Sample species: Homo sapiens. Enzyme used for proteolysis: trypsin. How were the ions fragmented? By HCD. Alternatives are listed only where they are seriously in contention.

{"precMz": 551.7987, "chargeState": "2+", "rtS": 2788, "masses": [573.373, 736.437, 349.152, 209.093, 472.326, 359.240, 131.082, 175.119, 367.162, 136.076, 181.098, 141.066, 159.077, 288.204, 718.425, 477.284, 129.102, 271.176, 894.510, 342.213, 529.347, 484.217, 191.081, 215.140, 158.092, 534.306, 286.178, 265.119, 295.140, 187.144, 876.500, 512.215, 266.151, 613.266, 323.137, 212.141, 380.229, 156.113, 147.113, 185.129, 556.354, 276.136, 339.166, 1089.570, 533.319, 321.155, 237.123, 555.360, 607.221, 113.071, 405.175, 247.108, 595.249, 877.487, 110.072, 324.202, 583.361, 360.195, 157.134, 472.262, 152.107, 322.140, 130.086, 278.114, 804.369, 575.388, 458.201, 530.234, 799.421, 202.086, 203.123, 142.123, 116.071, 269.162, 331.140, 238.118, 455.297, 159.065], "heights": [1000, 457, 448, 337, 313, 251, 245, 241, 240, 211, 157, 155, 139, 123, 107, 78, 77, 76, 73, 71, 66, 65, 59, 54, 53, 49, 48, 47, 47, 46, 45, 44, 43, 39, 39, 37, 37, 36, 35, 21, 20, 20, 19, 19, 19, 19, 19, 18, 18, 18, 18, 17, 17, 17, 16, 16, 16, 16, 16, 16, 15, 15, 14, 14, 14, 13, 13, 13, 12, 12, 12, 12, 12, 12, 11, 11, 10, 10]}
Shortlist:
1. (pyro)-QPGTYTLALR - 99%
PTMs: cyclisation to pyroglutamate on the N-terminus
Calculated mass: 1101.5819 Da
Source protein: N-chimaerin (CHN1, P15882)
Protein positions: 78-87
Precursor neutral mass: 1101.583 Da
Residues the ladder does not order: Q1-P2, G3-T4
Peaks accounted for: {"175.119": "y1", "288.204": "y2", "359.240": "y3", "472.326": "y4", "573.373": "y5", "736.437": "y6", "894.510": "y8", "209.093": "b2", "367.162": "b4", "158.092": "y1-NH3", "271.176": "y2-NH3", "342.213": "y3-NH3", "455.297": "y4-NH3", "555.360": "y5-H2O", "718.425": "y6-H2O", "876.500": "y8-H2O", "877.487": "y8-NH3", "191.081": "b2-H2O", "349.152": "b4-H2O", "512.215": "b5-H2O", "613.266": "b6-H2O", "181.098": "a2", "238.118": "a3", "339.166": "a4", "131.082": "internal-GT-CO", "141.066": "internal-GT-H2O", "157.134": "internal-LA-CO", "159.077": "internal-GT", "185.129": "internal-LA", "187.144": "internal-TL-CO", "215.140": "internal-TL", "237.123": "internal-TY-CO", "247.108": "internal-TY-H2O", "265.119": "internal-TY", "286.178": "internal-TLA", "322.140": "internal-GTY", "136.076": "imm(Y)"}